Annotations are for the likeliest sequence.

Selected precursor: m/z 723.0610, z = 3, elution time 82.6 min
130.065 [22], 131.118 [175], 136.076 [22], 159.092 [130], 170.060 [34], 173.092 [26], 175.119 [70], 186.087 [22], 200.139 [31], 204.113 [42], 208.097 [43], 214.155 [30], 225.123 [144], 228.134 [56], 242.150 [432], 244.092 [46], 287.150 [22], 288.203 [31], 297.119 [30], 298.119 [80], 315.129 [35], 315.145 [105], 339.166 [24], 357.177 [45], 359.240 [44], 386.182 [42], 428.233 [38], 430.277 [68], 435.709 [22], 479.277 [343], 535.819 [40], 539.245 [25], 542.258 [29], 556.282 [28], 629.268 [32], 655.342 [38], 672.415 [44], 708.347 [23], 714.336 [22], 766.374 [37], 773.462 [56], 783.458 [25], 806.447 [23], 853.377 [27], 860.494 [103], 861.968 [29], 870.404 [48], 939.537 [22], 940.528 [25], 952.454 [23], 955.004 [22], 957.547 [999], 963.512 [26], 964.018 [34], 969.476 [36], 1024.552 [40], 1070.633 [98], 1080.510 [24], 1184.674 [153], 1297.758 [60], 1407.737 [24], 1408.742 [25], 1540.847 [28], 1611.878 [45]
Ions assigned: 175.119 y1, 288.203 y2, 359.240 y3, 430.277 y4, 672.415 y5, 773.462 y6, 860.494 y7, 957.547 y8, 479.277 y8++, 1070.633 y9, 535.819 y9++, 1184.674 y10, 1297.758 y11, 1540.847 y13, 1611.878 y14, 806.447 y14++, 963.512 y16++, 242.150 b2, 428.233 b3, 556.282 b4, 870.404 b7, 939.537 y8-H2O, 940.528 y8-NH3, 861.968 y15-NH3++, 955.004 y16-NH3++, 225.123 b2-NH3, 853.377 b7-NH3, 1080.510 b9-NH3, 214.155 a2, 186.087 int(AN), 200.139 int(LN-CO), 228.134 int(LN), 244.092 int(NE), 287.150 int(QW-CO), 297.119 int(ANE-H2O), 315.129 int(ANE), 315.145 int(QW), 339.166 int(NEL-H2O), 357.177 int(NEL), 386.182 int(WQA), 159.092 immonium W, 964.018 y16++ iso1
Sequence: IQWQANELNLPSTK(+114.04)AALR
Match confidence: 99%
Theoretical neutral mass: 2166.1545 Da
Precursor mass error: +3.1 ppm
Bond coverage: 15 of 17
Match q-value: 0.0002

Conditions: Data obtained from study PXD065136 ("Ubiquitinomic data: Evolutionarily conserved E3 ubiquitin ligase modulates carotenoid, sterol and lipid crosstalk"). Sampled organism(s): Phaffia rhodozyma. Sample details: strain: CBS 6938; genotype: wild type; material: cells; time: 12 h culture; extract: K-ε-GG ubiquitin remnant peptide enrichment. The proteins had been digested by trypsin. Spectra were recorded on Q Exactive HF-X using HCD fragmentation.